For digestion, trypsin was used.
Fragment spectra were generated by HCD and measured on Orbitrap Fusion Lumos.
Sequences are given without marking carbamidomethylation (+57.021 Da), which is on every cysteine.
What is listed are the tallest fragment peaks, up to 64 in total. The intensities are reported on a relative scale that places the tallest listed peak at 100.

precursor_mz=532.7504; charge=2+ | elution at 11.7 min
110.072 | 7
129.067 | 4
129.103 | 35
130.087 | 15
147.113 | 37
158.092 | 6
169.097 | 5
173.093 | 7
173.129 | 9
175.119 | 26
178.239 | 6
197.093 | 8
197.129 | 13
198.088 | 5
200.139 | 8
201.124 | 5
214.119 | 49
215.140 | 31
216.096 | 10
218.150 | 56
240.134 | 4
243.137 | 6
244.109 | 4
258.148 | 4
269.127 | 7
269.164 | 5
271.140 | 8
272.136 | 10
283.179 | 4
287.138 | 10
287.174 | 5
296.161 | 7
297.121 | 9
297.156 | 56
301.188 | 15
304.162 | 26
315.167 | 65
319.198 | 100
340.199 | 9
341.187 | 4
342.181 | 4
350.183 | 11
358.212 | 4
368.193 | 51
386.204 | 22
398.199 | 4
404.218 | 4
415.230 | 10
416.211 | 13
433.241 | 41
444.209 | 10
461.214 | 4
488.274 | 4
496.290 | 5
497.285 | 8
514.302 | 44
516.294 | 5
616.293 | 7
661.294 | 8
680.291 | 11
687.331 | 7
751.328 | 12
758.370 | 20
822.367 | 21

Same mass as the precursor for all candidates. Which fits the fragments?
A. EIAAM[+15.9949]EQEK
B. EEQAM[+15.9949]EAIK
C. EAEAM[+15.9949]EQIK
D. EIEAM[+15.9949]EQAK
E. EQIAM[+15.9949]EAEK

Option A.

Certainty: near certain
Fragment ions:
- y1-H2O, 129.103
- y1-NH3, 130.087
- y1, 147.113
- a2, 215.140
- b2, 243.137
- y2-H2O, 258.148
- b3-H2O, 296.161
- y3-H2O, 386.204
- y3, 404.218
- y5-CH4SO, 616.293
- b6, 661.294
- y5, 680.291
- y6-CH4SO, 687.331
- y6, 751.328
- y7-CH4SO, 758.370
- y7, 822.367